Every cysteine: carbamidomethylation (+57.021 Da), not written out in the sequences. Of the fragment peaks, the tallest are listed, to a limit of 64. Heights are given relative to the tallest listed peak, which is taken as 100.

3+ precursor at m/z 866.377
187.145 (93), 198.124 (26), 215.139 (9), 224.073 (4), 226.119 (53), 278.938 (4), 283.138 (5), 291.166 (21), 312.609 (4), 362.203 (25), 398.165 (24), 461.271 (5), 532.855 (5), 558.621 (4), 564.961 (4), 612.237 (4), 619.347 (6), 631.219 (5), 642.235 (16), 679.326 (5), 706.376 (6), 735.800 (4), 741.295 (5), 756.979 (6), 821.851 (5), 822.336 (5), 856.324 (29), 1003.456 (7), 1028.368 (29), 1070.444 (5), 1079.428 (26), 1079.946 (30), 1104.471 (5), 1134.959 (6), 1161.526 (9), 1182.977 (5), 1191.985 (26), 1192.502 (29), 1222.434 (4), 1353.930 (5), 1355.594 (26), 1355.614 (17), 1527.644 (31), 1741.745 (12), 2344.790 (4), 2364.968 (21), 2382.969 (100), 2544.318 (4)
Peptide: TIPQGDEDVDGN[+0.9840]GHGTHCSGTVAGSK (95%)
PTMs: deamidation on N12
Elemental formula: C103H161N33O44S
Calculated mass: 2596.1096 Da
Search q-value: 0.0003
Peak assignments: 291.166: y3; 362.203: y4; 461.271: y5; 619.347: y7; 706.376: y8; 1003.456: y10; 1161.526: y12; 1355.614: y14; 1527.644: y16; 821.851: y17²⁺; 1741.745: y18; 1079.428: y22²⁺; 2382.969: y24; 1191.985: y24²⁺; 215.139: b2; 1070.444: b10; 1134.959: y23-NH3²⁺; 2364.968: y24-H2O; 1182.977: y24-H2O²⁺; 187.145: a2; 198.124: int PQ-CO; 226.119: int PQ; 283.138: int PQG; 398.165: int PQGD; 642.235: int PQGDED

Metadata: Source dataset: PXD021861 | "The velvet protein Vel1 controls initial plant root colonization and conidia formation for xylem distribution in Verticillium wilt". The sample was sourced from Verticillium dahliae JR2. Digestion: trypsin. The measurements were made on Q Exactive HF. Note that fragments of known charge are reported as if singly charged.